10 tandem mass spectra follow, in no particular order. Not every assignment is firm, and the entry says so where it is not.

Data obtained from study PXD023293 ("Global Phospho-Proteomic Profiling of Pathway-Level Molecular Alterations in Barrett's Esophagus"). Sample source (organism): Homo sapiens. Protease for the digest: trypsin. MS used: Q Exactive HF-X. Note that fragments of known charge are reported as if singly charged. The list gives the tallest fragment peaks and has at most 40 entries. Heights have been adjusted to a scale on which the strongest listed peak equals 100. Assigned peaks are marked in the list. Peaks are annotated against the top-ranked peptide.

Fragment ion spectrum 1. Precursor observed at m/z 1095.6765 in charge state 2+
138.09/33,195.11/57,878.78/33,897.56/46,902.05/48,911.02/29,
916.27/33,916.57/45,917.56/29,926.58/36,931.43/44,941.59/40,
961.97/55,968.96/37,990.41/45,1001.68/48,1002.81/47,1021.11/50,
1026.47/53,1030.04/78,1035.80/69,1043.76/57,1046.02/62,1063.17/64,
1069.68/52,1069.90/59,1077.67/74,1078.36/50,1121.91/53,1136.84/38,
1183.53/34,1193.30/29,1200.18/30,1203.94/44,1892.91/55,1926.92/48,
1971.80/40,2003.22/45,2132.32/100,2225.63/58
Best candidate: not identified

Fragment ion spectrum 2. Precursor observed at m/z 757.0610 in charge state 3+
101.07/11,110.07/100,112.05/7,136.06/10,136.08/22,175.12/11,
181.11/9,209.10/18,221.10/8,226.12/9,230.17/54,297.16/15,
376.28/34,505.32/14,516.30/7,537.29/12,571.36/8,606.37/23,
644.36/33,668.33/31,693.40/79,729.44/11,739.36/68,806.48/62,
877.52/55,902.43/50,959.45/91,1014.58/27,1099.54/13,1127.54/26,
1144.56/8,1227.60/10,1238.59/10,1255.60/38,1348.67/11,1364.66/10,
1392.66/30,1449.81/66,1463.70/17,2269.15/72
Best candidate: unassigned

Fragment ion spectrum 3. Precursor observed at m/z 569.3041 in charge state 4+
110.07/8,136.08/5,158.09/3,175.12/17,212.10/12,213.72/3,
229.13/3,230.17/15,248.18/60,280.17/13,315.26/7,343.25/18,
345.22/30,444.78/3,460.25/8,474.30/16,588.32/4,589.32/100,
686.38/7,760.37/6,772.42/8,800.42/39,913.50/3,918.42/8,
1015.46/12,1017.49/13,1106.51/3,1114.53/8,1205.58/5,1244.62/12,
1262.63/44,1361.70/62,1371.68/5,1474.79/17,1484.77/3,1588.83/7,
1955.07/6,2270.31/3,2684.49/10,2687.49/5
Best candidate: no peptide assigned

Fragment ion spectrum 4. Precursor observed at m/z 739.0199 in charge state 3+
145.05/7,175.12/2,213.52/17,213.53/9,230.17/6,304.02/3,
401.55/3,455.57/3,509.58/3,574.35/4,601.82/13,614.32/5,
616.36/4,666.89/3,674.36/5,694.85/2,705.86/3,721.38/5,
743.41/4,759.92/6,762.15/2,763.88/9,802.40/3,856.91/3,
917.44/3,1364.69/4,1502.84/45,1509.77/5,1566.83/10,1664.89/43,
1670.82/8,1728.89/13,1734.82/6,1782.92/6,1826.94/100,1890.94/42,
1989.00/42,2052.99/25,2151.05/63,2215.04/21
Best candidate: unidentified

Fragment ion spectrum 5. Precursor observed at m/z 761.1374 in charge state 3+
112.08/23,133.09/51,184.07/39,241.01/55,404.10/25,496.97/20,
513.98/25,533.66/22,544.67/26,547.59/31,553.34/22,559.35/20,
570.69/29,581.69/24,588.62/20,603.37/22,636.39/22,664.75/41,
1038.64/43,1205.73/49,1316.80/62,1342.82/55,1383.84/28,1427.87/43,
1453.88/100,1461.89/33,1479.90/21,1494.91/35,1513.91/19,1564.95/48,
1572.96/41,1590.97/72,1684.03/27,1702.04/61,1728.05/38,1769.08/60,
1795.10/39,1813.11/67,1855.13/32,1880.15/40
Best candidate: no reliable match

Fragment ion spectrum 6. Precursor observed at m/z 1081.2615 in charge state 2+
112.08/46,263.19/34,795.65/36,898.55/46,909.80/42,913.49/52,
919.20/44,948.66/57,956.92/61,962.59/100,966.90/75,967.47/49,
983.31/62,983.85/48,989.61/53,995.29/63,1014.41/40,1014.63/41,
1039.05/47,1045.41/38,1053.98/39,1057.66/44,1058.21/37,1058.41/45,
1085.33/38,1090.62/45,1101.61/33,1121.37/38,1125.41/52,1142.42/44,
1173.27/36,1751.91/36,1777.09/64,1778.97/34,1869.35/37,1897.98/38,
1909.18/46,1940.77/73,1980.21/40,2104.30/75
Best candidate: no peptide assigned

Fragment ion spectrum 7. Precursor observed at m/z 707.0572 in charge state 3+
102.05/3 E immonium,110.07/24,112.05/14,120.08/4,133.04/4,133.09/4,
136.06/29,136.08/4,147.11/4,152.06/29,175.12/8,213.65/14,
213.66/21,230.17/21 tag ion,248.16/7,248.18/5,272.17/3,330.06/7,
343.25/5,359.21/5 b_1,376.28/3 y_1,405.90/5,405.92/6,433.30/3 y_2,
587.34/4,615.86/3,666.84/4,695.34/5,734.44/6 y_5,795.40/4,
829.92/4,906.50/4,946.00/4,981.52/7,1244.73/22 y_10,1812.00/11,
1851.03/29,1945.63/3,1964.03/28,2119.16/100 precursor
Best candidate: [+229.1629]-EISNSDGTRPVGMLGK[+229.1629]
P(correct): 0.85
Modifications: a TMT 6/10/11-plex tag on the N-terminus and a TMT 6/10/11-plex tag on K16; Theoretical neutral mass: 2118.1509 Da; Cleavages seen: 5 of 15; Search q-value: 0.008; Protein: Pre-mRNA-splicing factor RBM22 (RBM22, Q9NW64); Taxon: Homo sapiens; Residues the ladder does not order: I2-D6, G7-V11, G12-L14

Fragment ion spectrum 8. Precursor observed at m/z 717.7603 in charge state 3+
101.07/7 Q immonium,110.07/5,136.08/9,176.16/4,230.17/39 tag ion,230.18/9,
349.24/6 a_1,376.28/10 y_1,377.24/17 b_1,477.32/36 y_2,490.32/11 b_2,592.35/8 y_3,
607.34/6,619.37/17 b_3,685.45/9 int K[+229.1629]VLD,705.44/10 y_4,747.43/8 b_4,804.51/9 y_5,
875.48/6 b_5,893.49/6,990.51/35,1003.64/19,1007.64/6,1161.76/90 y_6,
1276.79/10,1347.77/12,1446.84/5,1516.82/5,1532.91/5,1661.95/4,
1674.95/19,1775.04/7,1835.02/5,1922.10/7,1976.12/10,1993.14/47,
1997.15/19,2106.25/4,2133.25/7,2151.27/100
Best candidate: [+229.1629]-FLEQQNK[+229.1629]VLDTK[+229.1629] isolated at M+1
P(correct): 0.90
Modifications: a TMT 6/10/11-plex tag on the N-terminus, a TMT 6/10/11-plex tag on K7 and a TMT 6/10/11-plex tag on K12; Theoretical neutral mass: 2149.2715 Da; Cleavages seen: 11 of 11; Residues the ladder does not order: none

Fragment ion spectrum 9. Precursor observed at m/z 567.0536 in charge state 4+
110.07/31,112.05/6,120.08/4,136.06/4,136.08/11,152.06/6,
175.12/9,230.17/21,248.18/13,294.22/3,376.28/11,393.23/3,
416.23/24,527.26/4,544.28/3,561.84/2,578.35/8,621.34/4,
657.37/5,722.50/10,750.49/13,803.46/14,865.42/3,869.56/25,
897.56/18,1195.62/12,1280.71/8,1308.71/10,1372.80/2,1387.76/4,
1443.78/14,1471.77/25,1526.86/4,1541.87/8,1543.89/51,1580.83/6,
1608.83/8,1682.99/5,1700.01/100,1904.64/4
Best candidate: no confident match

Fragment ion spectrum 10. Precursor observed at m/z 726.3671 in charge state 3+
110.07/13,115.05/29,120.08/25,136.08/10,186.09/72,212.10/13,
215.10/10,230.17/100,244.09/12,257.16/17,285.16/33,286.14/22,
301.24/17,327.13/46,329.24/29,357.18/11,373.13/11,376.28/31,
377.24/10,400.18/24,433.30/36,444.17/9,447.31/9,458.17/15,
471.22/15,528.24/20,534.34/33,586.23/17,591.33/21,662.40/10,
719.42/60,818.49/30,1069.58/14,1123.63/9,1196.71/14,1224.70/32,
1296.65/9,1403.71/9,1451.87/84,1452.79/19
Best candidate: unknown